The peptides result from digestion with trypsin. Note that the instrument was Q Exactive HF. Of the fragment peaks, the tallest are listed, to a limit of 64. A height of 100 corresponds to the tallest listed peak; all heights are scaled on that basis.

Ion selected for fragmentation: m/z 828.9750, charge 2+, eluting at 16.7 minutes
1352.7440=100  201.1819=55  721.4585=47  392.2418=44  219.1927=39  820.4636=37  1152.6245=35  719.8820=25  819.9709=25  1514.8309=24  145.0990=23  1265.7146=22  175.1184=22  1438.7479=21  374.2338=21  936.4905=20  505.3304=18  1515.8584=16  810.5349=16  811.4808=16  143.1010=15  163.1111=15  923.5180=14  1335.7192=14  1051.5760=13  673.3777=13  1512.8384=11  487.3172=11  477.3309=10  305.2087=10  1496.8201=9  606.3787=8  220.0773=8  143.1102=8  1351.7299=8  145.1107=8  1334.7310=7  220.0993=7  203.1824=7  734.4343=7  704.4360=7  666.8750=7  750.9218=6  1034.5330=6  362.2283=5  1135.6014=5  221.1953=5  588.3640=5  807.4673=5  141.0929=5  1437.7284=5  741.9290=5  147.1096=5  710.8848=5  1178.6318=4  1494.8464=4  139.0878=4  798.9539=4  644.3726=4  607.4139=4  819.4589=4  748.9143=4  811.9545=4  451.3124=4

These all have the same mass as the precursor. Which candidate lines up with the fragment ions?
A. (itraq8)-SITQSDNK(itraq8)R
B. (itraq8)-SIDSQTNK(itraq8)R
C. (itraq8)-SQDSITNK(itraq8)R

Select A ((itraq8)-SITQSDNK(itraq8)R). The matched b and y ions number 13 for A, 9 for B and 7 for C.

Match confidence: confident, 99%
Fragment matches: 175.1184 is y1 | 607.4139 is y2 | 721.4585 is y3 | 923.5180 is y5 | 1051.5760 is y6 | 1152.6245 is y7 | 1265.7146 is y8 | 392.2418 is b1 | 505.3304 is b2 | 606.3787 is b3 | 734.4343 is b4 | 936.4905 is b6 | 741.9290 is b8(2+) | 704.4360 is y3-NH3 | 819.4589 is y4-NH3 | 1135.6014 is y7-NH3 | 487.3172 is b2-H2O | 588.3640 is b3-H2O | 477.3309 is a2 | 819.9709 is parent-H2O(2+) | 820.4636 is parent-NH3(2+)